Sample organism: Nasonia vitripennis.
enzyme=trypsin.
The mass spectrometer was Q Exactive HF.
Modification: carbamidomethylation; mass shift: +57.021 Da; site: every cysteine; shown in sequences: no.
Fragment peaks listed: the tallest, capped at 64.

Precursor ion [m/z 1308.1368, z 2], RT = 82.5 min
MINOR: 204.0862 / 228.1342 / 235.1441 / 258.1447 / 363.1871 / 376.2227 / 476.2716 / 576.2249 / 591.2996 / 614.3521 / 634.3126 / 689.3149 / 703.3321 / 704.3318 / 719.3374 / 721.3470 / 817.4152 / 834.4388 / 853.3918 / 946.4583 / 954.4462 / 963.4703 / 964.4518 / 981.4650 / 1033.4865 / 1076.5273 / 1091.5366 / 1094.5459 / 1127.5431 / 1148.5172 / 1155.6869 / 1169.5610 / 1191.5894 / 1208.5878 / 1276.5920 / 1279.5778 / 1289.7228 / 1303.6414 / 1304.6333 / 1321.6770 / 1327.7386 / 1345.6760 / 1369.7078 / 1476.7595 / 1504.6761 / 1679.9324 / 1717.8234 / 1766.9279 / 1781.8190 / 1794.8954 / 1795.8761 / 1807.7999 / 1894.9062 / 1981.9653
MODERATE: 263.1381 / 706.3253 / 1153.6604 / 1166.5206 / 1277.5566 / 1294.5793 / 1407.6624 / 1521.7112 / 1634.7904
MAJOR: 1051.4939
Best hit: VYLSGNSLM[Oxidation]LNIQDPTFDDLSEK (confidence 99%)
PTMs: oxidation on M9 | Molecular formula: C114H179N27O41S | Calculated mass: 2614.2472 Da | Bonds covered: 17 of 22 | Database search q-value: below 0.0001 | Observed mass: 2614.259 Da
What each peak is: 363.1871 is y3, 476.2716 is y4, 591.2996 is y5, 706.3253 is y6, 853.3918 is y7, 954.4462 is y8, 1051.4939 is y9, 1166.5206 is y10, 1294.5793 is y11, 1407.6624 is y12, 704.3318 is y12^2, 1521.7112 is y13, 1634.7904 is y14, 1781.8190 is y15, 1894.9062 is y16, 1981.9653 is y17, 263.1381 is b2, 376.2227 is b3, 634.3126 is b6, 721.3470 is b7, 834.4388 is b8, 981.4650 is b9, 1094.5459 is b10, 1208.5878 is b11, 1321.6770 is b12, 258.1447 is y2-H2O, 1033.4865 is y9-H2O, 1148.5172 is y10-H2O, 1277.5566 is y11-NH3, 1504.6761 is y13-NH3, 1717.8234 is y15-CH4SO, 703.3321 is b7-H2O, 817.4152 is b8-NH3, 963.4703 is b9-H2O, 964.4518 is b9-NH3, 1076.5273 is b10-H2O, 1191.5894 is b11-NH3, 1304.6333 is b12-NH3, 235.1441 is a2, 228.1342 is int LN, 689.3149 is int PTFDDL